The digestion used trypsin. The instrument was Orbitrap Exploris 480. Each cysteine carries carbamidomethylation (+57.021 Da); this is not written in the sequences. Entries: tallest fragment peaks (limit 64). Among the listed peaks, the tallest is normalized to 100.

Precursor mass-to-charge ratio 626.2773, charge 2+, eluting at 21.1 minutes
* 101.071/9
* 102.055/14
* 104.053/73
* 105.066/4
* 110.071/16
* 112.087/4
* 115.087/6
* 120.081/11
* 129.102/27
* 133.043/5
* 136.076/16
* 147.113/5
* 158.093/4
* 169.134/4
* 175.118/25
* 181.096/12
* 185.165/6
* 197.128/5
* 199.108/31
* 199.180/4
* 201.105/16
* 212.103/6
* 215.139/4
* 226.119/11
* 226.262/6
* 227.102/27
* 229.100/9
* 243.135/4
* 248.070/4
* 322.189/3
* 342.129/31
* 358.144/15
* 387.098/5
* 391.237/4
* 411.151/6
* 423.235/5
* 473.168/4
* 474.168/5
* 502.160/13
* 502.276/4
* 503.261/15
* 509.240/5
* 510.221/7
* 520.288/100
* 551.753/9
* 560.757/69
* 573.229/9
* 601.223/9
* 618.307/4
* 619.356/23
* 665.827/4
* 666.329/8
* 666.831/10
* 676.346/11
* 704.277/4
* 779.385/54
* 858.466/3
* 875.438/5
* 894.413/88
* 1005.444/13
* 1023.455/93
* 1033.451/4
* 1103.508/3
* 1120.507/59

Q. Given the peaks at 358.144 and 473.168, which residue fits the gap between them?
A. It works out to 115.024, which fits aspartate (D) (residue mass 115.027).

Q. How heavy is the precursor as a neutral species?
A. First m/z − 1.00728, then × 2: 1250.540 Da.

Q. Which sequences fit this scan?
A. MPEDCVPTFR (very high)

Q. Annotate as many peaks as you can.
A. 175.118 y1; 322.189 y2; 423.235 y3; 520.288 y4; 619.356 y5; 779.385 y6; 894.413 y7; 1023.455 y8; 1120.507 y9; 560.757 y9²⁺; 229.100 b2; 358.144 b3; 473.168 b4; 158.093 y1-NH3; 502.276 y4-H2O; 503.261 y4-NH3; 1005.444 y8-H2O; 551.753 y9-H2O²⁺; 201.105 a2; 169.134 int. VP-CO; 181.096 int. PT-H2O; 197.128 int. VP; 199.108 int. PT; 227.102 int. PE; 342.129 int. PED; 502.160 int. PEDC; 102.055 immonium E; 104.053 immonium M; 112.087 immonium R-NH3; 120.081 immonium F; 133.043 immonium C(cam)

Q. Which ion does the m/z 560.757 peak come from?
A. The ion at m/z 560.757 is y9²⁺, corresponding to the last 9 residues (PEDCVPTFR), charge 2+.

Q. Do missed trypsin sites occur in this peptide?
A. None.

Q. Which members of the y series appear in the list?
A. y1, y2, y3, y4, y5, y6, y7, y8 and y9.

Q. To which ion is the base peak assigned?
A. That's y4 at m/z 520.288, in other words the last 4 residues (PTFR), charge 1+.